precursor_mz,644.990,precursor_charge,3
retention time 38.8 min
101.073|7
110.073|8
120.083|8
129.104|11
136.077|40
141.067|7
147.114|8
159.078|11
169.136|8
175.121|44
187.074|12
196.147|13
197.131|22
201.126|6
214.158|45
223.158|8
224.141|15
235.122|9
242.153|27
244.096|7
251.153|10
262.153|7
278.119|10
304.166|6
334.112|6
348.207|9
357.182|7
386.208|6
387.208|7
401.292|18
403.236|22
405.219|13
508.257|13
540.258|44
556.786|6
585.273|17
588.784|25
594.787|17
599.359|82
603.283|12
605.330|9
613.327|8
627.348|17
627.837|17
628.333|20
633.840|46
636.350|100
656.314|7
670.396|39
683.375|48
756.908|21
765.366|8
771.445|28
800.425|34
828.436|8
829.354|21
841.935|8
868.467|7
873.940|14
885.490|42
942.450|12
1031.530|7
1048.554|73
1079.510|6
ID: GEM(ox)SFVGPRPSPLGNESR [99%]
Theoretical neutral mass: 1931.9160 Da; Share of listed intensity explained: 22%; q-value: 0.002; Stretches of unproven order: G1-E2, P8-E16
Marked peaks: y13²⁺ at 683.375; y12²⁺ at 633.840; y1 at 175.121; y15²⁺ at 800.425; y14²⁺ at 756.908; y16²⁺ at 873.940; b6-CH4SO at 603.283; b2 at 187.074; a2 at 159.078; y11²⁺ at 605.330; F immonium at 120.083; y2 at 262.153; b3 at 334.112

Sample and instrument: Five meat-spoiling bacteria (Brochothrix thermosphacta and four lactic acid bacteria of the genera Carnobacterium and Leuconostoc) were grown in a meat simulation medium under constant aeration with air, 100% N2, 30% CO2/70% O2 or 30% CO2/70% N2. The study asks how oxygen and carbon dioxide reshape each species' proteome, using label-free quantitative proteomics of exponential-phase cells from triplicate cultures. Sample details: material: bacterial cells; medium: meat simulation medium; time: exponential growth phase. Enzyme used for proteolysis: trypsin. Peptides were fragmented with HCD and the spectra were recorded on Q Exactive HF-X.